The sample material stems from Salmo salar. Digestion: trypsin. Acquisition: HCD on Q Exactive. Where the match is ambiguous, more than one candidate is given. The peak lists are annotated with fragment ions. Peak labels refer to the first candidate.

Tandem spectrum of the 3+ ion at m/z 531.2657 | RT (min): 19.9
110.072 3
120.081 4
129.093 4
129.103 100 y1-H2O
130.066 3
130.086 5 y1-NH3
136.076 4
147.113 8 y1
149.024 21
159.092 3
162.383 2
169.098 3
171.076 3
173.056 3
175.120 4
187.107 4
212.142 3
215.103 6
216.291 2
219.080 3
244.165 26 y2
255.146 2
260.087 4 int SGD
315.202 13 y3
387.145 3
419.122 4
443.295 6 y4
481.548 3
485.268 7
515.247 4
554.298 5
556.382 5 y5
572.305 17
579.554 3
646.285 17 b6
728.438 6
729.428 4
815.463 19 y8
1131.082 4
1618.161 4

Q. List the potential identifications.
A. MKGDVDMSGDLKAPK
Confidence: very high, 99%

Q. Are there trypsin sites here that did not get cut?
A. The number of missed sites is 2: after K2 and K12.